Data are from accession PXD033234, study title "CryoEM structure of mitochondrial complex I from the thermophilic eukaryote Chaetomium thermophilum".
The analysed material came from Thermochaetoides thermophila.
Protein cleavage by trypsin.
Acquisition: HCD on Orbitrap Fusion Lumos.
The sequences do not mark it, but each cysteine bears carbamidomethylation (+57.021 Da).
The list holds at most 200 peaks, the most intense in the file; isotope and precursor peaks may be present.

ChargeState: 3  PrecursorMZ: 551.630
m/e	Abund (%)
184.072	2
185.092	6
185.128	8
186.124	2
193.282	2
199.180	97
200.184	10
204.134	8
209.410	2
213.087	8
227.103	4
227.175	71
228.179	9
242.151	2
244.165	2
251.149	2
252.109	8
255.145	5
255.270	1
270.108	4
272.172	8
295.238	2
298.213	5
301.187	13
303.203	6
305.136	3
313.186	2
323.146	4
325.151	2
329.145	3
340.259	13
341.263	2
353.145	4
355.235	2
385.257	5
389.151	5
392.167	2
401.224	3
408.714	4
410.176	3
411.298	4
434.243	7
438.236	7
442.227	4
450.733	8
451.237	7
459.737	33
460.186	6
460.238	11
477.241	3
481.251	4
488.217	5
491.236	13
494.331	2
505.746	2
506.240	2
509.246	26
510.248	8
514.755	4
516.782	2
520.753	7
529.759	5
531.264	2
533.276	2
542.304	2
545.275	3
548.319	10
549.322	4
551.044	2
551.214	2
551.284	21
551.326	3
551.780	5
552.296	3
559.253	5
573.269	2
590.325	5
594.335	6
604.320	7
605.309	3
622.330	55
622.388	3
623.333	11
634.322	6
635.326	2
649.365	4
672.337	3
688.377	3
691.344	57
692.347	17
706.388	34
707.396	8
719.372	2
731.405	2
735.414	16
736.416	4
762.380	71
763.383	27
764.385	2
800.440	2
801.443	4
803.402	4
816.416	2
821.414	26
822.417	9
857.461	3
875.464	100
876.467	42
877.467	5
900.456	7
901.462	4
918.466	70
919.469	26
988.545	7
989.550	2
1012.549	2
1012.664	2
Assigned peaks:
y8+	918.466
b6+	622.330
y6+	706.388
y8++	459.737
b5+	509.246
y7+	821.414
y8+ 13C	919.469
b7+	735.414
b5-H2O+	491.236
y8++ 13C	460.238
b6+ 13C	623.333
y4+	548.319
y7+ 13C	822.417
y2+	272.172
y8-H2O++	450.733
b2+	252.109
y6+ 13C	707.396
b5+ 13C	510.248
b6-H2O+	604.320
y8-H2O++ 13C	451.237
y8-H2O+	900.456
a6+	594.335
y3+	385.257
y2-NH3+	255.145
b3+	323.146
y8-H2O+ 13C	901.462
y7-H2O+	803.402
b7+ 13C	736.416
y4+ 13C	549.322
y5+	649.365
internal PDG	270.108
a5+	481.251
b6-NH3+	605.309
b4+	410.176
b3-H2O+	305.136
y6-H2O+	688.377
b4-H2O+	392.167
Peptide call: HNASVILPDGTYLPR (confidence 0.99)
PTMs: none; Molecular formula: C74H117N21O22; Intensity explained: 37%; Bond coverage: 12 of 14; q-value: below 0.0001; Protein: MICOS complex subunit MIC12 (CTHT_0051960, G0SDJ0); Position in protein: 59-73; Organism: Chaetomium thermophilum; Neutral mass: 1651.868 Da; Order not shown by the fragments: H1-N2, P14-R15